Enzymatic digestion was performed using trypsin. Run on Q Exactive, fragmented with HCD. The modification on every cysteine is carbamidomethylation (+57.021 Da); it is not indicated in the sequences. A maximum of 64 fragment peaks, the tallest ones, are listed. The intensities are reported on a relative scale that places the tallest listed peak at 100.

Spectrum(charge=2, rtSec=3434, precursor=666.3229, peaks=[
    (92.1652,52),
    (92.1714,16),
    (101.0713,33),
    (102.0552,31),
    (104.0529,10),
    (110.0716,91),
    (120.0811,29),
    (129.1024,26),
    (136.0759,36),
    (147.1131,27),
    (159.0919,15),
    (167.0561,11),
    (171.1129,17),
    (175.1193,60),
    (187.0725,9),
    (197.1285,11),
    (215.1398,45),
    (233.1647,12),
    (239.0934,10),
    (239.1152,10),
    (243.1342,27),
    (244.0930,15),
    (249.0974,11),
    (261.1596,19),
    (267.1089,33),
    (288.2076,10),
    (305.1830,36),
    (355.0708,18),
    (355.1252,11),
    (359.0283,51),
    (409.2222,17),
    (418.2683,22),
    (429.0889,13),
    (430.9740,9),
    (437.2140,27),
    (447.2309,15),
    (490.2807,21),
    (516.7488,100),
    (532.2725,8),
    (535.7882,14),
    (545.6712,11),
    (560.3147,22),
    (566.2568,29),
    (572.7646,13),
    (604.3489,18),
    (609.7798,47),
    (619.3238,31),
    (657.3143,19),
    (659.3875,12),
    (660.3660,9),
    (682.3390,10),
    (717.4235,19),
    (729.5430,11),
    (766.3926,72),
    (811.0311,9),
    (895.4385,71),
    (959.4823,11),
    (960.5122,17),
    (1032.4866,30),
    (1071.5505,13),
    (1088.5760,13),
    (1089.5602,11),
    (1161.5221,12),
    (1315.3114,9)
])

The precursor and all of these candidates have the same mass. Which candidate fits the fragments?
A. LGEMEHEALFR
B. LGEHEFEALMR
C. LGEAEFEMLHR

Chosen: B (LGEHEFEALMR). The number of matched b and y ions is 6 for A, 11 for B and 6 for C.

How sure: 99%
Peaks accounted for: 102.06 [imm. E], 104.05 [imm. M], 110.07 [imm. H], 120.08 [imm. F], 171.11 [b2], 175.12 [y1], 187.07 [GE internal], 239.12 [EH-CO internal], 249.10 [EH-H2O internal], 267.11 [EH internal], 409.22 [a4], 437.21 [b4], 490.28 [y4], 516.75 [y8++], 566.26 [b5], 572.76 [y9-NH3++], 609.78 [y10++], 619.32 [y5], 657.31 [precursor-H2O++], 766.39 [y6], 895.44 [y7], 1032.49 [y8]
Likely also present: LEQDQLWIGTK [z=2] - 147.11 [y1], 243.13 [b2], 305.18 [y3], 418.27 [y4], 604.35 [y5], 960.51 [y8], 1088.58 [y9]